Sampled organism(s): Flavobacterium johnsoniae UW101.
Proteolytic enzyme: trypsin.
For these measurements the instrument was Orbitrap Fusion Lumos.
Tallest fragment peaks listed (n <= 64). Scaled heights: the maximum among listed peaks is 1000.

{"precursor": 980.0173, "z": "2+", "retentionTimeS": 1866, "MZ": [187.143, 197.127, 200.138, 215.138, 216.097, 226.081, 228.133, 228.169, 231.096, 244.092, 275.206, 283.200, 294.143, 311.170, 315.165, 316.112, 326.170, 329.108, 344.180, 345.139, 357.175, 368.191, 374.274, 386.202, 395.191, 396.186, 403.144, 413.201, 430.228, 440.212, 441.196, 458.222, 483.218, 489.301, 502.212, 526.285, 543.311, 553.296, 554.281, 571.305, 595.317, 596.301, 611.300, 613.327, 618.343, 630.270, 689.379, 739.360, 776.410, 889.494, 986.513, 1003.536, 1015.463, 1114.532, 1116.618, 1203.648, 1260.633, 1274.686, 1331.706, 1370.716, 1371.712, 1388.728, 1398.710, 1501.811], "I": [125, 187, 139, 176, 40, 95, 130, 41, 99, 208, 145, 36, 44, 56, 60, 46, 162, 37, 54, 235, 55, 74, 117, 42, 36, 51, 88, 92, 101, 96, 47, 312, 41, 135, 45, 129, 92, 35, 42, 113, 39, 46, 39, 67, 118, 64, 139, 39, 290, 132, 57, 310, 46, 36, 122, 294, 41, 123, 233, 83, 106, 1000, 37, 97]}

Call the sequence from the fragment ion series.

In neutral form, the 2+ precursor at m/z 980.0173 has a mass of 1958.020 Da.

y series from the C-terminal end, starting value H2O + H+ (19.018):
y2 275.206: +256.188 = a mass that would fit K + K
y3 374.274: +99.068 = V
y4 489.301: +115.027 = D
y5 618.343: +129.042 = E
y6 689.379: +71.036 = A
y7 776.410: +87.031 = S
y8 889.494: +113.084 = L/I
y9 1003.536: +114.042 = N
y10 1116.618: +113.082 = L/I
y11 1203.648: +87.030 = S
y12 1274.686: +71.038 = A
y13 1331.706: +57.020 = G
y14 1388.728: +57.022 = G
y15 1501.811: +113.083 = L/I
The last y ion falls 457.22 short of MH+, which corresponds to unidentified residues

The b series goes from the N-terminus, and its starting value is a proton (1.007):
b2 215.138: +214.131 = a gap that fits L/I + T (order open)
b3 344.180: +129.042 = E
b4 458.222: +114.042 = N
b5 571.305: +113.083 = L/I

Combined: <214.131>ENLGGASLNLSAEDV<256.188>. These steps give only the mass of each gap. L is written for L/I.

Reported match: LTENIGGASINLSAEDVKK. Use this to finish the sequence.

The gap of 214.131 is LT, calculated 214.132.
The gap of 256.188 is KK, calculated 256.190.
The peptide's calculated mass is 1958.032 Da.

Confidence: almost certain
What each peak is: 187.143 is a2, 197.127 is b2-H2O, 200.138 is internal-NI-CO, 215.138 is b2, 216.097 is internal-GAS, 226.081 is internal-EN-H2O, 228.133 is internal-NI, 228.169 is internal-VK, 231.096 is internal-TE, 244.092 is internal-EN, 275.206 is y2, 315.165 is internal-SIN, 316.112 is internal-AED, 326.170 is b3-H2O, 344.180 is b3, 345.139 is internal-TEN, 357.175 is internal-ENI, 374.274 is y3, 386.202 is internal-ASIN, 403.144 is internal-SAED, 430.228 is a4, 440.212 is b4-H2O, 441.196 is b4-NH3, 458.222 is b4, 489.301 is y4, 543.311 is a5, 553.296 is b5-H2O, 554.281 is b5-NH3, 571.305 is b5, 611.300 is b6-NH3, 618.343 is y5, 689.379 is y6, 739.360 is b8-NH3, 776.410 is y7, 889.494 is y8, 986.513 is y9-NH3, 1003.536 is y9, 1116.618 is y10, 1203.648 is y11, 1274.686 is y12, 1331.706 is y13, 1370.716 is y14-H2O, 1371.712 is y14-NH3, 1388.728 is y14, 1501.811 is y15